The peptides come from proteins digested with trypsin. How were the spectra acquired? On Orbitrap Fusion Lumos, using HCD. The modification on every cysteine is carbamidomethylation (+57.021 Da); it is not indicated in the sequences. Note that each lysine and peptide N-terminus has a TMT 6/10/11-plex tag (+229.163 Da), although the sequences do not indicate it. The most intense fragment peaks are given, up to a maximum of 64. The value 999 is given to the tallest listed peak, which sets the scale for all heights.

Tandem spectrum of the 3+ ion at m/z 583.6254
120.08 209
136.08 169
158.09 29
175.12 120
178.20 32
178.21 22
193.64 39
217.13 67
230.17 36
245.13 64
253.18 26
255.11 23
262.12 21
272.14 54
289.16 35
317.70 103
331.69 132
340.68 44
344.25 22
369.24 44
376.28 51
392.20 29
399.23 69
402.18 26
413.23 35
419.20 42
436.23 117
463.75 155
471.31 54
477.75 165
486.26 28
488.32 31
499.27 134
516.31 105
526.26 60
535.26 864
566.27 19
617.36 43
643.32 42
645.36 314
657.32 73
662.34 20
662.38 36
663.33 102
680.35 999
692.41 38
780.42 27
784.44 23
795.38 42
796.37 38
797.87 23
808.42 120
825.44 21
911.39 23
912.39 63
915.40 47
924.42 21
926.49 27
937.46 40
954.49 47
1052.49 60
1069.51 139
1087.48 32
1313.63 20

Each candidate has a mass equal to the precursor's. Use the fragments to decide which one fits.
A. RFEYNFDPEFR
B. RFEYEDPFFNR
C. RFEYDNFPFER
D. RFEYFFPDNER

It is B, RFEYEDPFFNR. The b and y ions that match come to 8 for A, 19 for B, 8 for C and 8 for D.

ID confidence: 0.99
Annotated peaks: 680.35 [y_5+] | 535.26 [b_6++] | 645.36 [b_3-NH3+] | 120.08 [imm(F)] | 136.08 [imm(Y)] | 477.75 [b_5++] | 1069.51 [b_6+] | 331.69 [b_3++] | 175.12 [y_1+] | 808.42 [b_4-NH3+] | 436.23 [y_3+] | 516.31 [b_2-NH3+] | 663.33 [y_5-NH3+] | 657.32 [b_8++] | 217.13 [int PF-CO] | 245.13 [int PF] | 1052.49 [b_6-NH3+] | 526.26 [b_6-H2O++] | 272.14 [y_2-NH3+] | 954.49 [b_5+] | 340.68 [y_5++] | 419.20 [y_3-NH3+] | 795.38 [y_6+] | 937.46 [b_5-NH3+] | 193.64 [b_1++] | 662.38 [b_3+] | 230.17 [whole tag] | 413.23 [b_4++] | 289.16 [y_2+] | 1087.48 [y_8+] | 158.09 [y_1-NH3+] | 392.20 [int PFF] | 926.49 [a_5+] | 924.42 [y_7+] | 262.12 [int FN] | 825.44 [b_4+] | 1313.63 [b_8+] | 566.27 [y_4-NH3+]